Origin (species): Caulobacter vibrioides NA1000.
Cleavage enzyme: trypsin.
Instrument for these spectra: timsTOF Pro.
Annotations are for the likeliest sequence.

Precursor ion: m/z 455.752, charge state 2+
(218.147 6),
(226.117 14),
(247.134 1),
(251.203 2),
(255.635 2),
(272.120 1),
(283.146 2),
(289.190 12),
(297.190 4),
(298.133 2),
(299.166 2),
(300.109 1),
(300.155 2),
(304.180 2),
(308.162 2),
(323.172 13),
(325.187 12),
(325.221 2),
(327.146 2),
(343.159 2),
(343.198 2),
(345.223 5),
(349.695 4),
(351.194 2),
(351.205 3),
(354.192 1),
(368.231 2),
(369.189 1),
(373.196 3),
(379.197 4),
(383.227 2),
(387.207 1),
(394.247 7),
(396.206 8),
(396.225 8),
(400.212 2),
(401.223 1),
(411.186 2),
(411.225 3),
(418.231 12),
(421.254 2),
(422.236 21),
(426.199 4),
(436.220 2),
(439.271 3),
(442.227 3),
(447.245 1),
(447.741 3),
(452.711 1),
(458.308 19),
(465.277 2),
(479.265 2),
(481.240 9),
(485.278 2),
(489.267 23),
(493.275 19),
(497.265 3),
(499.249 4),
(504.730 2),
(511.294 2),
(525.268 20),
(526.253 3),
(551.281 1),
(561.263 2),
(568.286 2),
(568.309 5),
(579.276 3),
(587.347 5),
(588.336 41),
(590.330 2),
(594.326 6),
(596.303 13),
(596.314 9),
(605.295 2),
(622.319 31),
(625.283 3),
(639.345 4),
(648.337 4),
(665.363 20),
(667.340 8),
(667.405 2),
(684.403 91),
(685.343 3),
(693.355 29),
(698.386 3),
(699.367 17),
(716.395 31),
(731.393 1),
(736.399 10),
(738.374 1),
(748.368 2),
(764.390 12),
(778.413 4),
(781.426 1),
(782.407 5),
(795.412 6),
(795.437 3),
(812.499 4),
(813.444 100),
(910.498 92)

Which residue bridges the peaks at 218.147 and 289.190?
A difference of 71.043 is observed; it matches alanine (A), residue mass 71.037.

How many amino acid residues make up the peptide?
Peptide length = 9 residues.

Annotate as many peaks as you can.
- 218.147: y2
- 289.190: y3
- 418.231: y4
- 489.267: y5
- 588.336: y6
- 716.395: y7
- 813.444: y8
- 323.172: b3
- 422.236: b4
- 493.275: b5
- 622.319: b6
- 693.355: b7
- 764.390: b8
- 400.212: y4-H2O
- 698.386: y7-H2O
- 699.367: y7-NH3
- 349.695: y7-H2O^2+
- 795.437: y8-H2O
- 605.295: b6-NH3
- 394.247: a4
- 594.326: a6
- 665.363: a7
- 736.399: a8
- 447.245: p-NH3^2+
- 910.498: p
- 226.117: internal PQ
- 300.155: internal VAE
- 325.187: internal PQV
- 343.159: internal AEAA
- 396.225: internal PQVA
- 525.268: internal PQVAE
- 596.303: internal PQVAEA

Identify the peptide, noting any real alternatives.
PPQVAEAAK [secure]

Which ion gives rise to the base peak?
m/z 813.444 is assigned as y8, that is, the last 8 residues (PQVAEAAK), charge 1+.